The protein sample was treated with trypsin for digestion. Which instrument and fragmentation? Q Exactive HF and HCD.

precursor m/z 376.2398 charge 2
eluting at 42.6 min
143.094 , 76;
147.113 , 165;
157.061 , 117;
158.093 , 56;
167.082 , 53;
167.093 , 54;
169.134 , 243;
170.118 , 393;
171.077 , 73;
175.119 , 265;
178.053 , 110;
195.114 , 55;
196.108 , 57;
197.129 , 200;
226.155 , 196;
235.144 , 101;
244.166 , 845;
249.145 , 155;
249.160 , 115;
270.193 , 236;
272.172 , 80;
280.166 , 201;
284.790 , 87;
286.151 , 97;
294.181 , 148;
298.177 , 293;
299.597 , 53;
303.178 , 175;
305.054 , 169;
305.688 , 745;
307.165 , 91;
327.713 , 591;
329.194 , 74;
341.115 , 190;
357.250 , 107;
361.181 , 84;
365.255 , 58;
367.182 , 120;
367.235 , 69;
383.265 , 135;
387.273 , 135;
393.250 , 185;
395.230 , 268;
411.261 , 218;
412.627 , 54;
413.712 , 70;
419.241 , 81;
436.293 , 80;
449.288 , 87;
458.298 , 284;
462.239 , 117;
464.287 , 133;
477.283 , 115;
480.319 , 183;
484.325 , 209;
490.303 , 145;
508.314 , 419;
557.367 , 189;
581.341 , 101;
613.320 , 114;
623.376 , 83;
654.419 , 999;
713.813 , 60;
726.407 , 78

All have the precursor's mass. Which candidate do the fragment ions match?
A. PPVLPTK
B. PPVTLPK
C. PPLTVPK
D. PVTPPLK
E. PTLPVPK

B, PPVTLPK. The counts of b and y ions that match are 7 for A, 11 for B, 7 for C, 7 for D and 5 for E.

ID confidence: 99%
Annotated peaks:
y1	147.113
b2	195.114
y2-H2O	226.155
y2	244.166
internal PVT-H2O	280.166
b3	294.181
internal PVT	298.177
y6++	327.713
y3	357.250
precursor-H2O++	367.235
b4	395.230
internal PVTL	411.261
y4	458.298
a5	480.319
b5-H2O	490.303
b5	508.314
y5	557.367
y6	654.419